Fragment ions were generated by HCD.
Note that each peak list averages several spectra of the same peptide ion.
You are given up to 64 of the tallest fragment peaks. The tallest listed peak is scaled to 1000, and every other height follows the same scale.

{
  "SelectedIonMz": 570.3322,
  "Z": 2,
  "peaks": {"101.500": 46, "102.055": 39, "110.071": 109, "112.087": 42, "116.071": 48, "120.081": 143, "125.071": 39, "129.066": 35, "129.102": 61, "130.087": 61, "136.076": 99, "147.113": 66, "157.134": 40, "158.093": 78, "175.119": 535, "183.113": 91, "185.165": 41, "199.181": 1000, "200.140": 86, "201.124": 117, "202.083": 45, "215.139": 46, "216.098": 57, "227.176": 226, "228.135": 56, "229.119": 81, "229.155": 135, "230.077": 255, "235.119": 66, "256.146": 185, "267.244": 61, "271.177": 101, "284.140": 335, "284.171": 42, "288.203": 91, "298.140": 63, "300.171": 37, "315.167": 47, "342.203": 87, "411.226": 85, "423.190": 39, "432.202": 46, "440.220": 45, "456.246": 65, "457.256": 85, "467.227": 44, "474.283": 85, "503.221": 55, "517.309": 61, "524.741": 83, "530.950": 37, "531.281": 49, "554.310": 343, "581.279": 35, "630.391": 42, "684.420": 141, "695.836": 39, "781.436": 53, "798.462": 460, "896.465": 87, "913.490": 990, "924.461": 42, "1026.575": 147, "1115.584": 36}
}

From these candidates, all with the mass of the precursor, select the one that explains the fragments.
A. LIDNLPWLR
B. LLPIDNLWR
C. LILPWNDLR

It's A: LIDNLPWLR.

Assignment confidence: 0.99
Identified fragments:
| m/z | ion |
|---|---|
| 112.09 | Imm-R-NH3 |
| 158.09 | y1-NH3 |
| 175.12 | y1 |
| 199.18 | a2 |
| 200.14 | internal NL-CO |
| 201.12 | internal ID-CO |
| 202.08 | internal DN-CO |
| 227.18 | b2 |
| 228.14 | internal NL |
| 229.12 | internal ID |
| 230.08 | internal DN |
| 256.15 | internal PW-CO |
| 271.18 | y2-NH3 |
| 284.14 | internal PW |
| 288.20 | y2 |
| 300.17 | internal WL |
| 342.20 | b3 |
| 440.22 | internal DNLP |
| 456.25 | b4 |
| 474.28 | y3 |
| 554.31 | y4-NH3 |
| 684.42 | y5 |
| 781.44 | y6-NH3 |
| 798.46 | y6 |
| 896.47 | y7-NH3 |
| 913.49 | y7 |
| 1026.58 | y8 |